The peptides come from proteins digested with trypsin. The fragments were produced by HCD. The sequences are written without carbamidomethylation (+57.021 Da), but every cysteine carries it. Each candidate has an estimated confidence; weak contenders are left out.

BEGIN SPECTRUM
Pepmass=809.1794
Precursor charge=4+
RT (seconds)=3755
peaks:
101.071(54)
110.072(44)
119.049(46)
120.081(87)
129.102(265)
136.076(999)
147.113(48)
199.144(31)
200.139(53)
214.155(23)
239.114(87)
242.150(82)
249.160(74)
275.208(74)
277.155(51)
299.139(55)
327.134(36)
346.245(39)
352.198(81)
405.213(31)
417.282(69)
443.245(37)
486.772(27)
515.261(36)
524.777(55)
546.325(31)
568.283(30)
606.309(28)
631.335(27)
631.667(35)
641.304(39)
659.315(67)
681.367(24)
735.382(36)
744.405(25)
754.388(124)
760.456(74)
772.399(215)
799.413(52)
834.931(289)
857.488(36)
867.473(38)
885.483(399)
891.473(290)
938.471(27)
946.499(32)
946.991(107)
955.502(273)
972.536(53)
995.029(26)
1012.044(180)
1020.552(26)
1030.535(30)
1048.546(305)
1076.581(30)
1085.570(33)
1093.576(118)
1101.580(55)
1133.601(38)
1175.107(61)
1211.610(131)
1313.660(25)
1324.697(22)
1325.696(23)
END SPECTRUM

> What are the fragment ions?
- imm Q, 101.07
- imm H, 110.07
- y1-H2O+, 129.10
- imm Y, 136.08
- y1+, 147.11
- int. AK, 200.14
- int. LQ-CO, 214.16
- b2+, 239.11
- int. LQ, 242.15
- int. LY-CO, 249.16
- y2+, 275.21
- int. LY, 277.16
- int. YY-CO, 299.14
- int. YY, 327.13
- y3+, 346.25
- b3+, 352.20
- int. YLQ, 405.21
- y4+, 417.28
- b8++, 443.25
- y9++, 486.77
- b4+, 515.26
- b9++, 524.78
- y5+, 546.33
- b10++, 606.31
- b6-H2O+, 641.30
- b6+, 659.32
- y13++, 735.38
- a7+, 744.41
- b7-H2O+, 754.39
- y7+, 760.46
- b7+, 772.40
- y14++, 799.41
- y15++, 834.93
- a8+, 857.49
- b8-H2O+, 867.47
- b8+, 885.48
- y16++, 891.47
- y17-H2O++, 946.50
- y17-NH3++, 946.99
- y17++, 955.50
- y9+, 972.54
- y18++, 1012.04
- a9+, 1020.55
- b9-H2O+, 1030.54
- b9+, 1048.55
- y19++, 1093.58
- y10+, 1101.58
- y20++, 1175.11
- b10+, 1211.61
- y12+, 1313.66
- b11+, 1324.70
- b11+ M+1, 1325.70

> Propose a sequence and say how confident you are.
THLYGSLLYYLQIAQRPDEPDTLEAAKK, secure

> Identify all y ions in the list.
y1, y2, y3, y4, y5, y7, y9, y10, y12, y13, y14, y15, y16, y17, y18, y19 and y20.

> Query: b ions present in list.
b2, b3, b4, b6, b7, b8, b9, b10 and b11.